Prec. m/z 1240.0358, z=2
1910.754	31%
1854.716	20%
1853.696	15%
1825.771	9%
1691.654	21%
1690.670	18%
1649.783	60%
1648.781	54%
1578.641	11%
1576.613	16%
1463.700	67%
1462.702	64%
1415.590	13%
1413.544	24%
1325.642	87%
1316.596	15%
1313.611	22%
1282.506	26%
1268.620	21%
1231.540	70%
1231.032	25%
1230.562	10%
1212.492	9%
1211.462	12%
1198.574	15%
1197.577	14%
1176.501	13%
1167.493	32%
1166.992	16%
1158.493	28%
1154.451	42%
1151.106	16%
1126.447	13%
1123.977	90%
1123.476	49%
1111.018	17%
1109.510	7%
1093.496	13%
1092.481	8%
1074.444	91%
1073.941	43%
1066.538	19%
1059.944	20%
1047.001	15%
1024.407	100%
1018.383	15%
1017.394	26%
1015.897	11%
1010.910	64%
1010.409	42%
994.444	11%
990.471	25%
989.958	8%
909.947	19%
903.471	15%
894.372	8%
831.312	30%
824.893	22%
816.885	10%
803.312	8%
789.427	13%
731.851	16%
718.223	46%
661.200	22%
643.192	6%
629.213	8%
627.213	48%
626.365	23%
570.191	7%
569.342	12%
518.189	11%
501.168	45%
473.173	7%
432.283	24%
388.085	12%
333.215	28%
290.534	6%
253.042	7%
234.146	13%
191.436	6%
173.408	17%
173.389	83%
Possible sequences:
  C(pyrocam)DELC(cam)GIWHGAMYNYGHVVSK, probability 75%
  another sequence or form, probability 25%
Measured neutral mass: 2478.057 Da
Assigned peaks:
- 1024.407: b(17)(2+)
- 1074.444: b(18)(2+) isotope
- 1123.977: b(19)(2+) isotope
- 1325.642: y(12)
- 1231.540: p-NH3(2+)
- 1463.700: y(13) isotope
- 1462.702: y(13)
- 1649.783: y(14) isotope
- 1648.781: y(14)
- 1123.476: b(19)(2+)
- 718.223: b(6)
- 501.168: b(4)
- 1073.941: b(18)(2+)
- 1154.451: b(9)
- 1167.493: b(20)(2+) isotope
- 1910.754: b(16)
- 831.312: b(7)
- 333.215: y(3)
- 1158.493: b(20)-NH3(2+)
- 1282.506: b(11)
- 1017.394: b(8)
- 1231.032: p-H2O(2+)
- 1413.544: b(12)
- 432.283: y(4)
- 626.365: y(6)
- 661.200: b(5)
- 824.893: y(14)(2+)
- 1268.620: y(11)
- 909.947: y(16)(2+)
- 1066.538: y(9)
- 1690.670: b(14)
- 1111.018: y(19)(2+)
- 1576.613: b(13)
- 1166.992: b(20)(2+)
- 731.851: y(13)(2+)
- 903.471: y(8)
- 1198.574: y(10) isotope
- 1853.696: b(15)
- 1197.577: y(10)
- 789.427: y(7)
- 1126.447: a(9)
- 234.146: y(2)
- 1211.462: b(10)
- 388.085: b(3)
- 569.342: y(5)
- 1015.897: b(17)-NH3(2+)
- 803.312: a(7)
- 989.958: y(17)(2+)
- 473.173: a(4)
- 643.192: b(5)-H2O

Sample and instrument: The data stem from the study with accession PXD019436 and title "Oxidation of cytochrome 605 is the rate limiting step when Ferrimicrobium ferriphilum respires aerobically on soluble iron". Organism: Ferrimicrobium acidiphilum DSM 19497. The sample: run type: fraction series; strain: DSM 19497; material: cells; fraction: basic reverse phase fraction 02. Protein cleavage by trypsin. The spectra come from Orbitrap Fusion, and fragmentation was by HCD.